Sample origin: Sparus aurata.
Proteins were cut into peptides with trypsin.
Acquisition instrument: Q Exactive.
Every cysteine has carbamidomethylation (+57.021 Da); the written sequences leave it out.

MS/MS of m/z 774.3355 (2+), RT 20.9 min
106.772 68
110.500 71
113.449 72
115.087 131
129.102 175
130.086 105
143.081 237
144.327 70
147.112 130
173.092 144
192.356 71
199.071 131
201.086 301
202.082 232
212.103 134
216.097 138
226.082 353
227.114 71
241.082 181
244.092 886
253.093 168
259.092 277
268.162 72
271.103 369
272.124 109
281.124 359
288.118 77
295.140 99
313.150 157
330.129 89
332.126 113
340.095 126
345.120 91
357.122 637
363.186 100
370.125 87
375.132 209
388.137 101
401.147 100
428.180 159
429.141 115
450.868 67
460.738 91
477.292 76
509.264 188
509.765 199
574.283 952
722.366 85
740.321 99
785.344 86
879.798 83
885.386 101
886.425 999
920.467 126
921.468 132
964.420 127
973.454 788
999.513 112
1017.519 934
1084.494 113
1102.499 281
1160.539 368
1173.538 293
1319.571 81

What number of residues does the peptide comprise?
Length: 14 residues.

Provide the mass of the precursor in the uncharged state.
Take the m/z, subtract 1.00728, multiply what remains by 2, and you get 1546.656 Da.

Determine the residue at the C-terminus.
Lysine [K].

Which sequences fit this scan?
ENMAESPNTPNTDK
How sure: high, 99%
Close rivals: nothing close

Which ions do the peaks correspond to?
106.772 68 ?
110.500 71 ?
113.449 72 ?
115.087 131 ?
129.102 175 y1-H2O
130.086 105 y1-NH3
143.081 237 ?
144.327 70 ?
147.112 130 y1
173.092 144 AE-CO internal
192.356 71 ?
199.071 131 ?
201.086 301 AE internal
202.082 232 ?
212.103 134 PN internal
216.097 138 a2
226.082 353 b2-H2O
227.114 71 ?
241.082 181 ?
244.092 886 b2
253.093 168 ?
259.092 277 ?
268.162 72 ?
271.103 369 ?
272.124 109 ?
281.124 359 ?
288.118 77 AES internal
295.140 99 PNT-H2O internal
313.150 157 PNT internal
330.129 89 ?
332.126 113 MAE internal
340.095 126 ?
345.120 91 ?
357.122 637 b3-H2O
363.186 100 y3
370.125 87 ?
375.132 209 b3
388.137 101 ?
401.147 100 ?
428.180 159 ESPN internal
429.141 115 b4-NH3
450.868 67 ?
460.738 91 ?
477.292 76 ?
509.264 188 ?
509.765 199 ?
574.283 952 y5
722.366 85 ?
740.321 99 ?
785.344 86 ?
879.798 83 ?
885.386 101 ?
886.425 999 y8
920.467 126 ?
921.468 132 ?
964.420 127 ?
973.454 788 y9
999.513 112 ?
1017.519 934 ?
1084.494 113 y10-H2O
1102.499 281 y10
1160.539 368 ?
1173.538 293 y11
1319.571 81 ?

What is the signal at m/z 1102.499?
Ion y10 is the peak at m/z 1102.499: the last 10 residues (ESPNTPNTDK), charge 1+.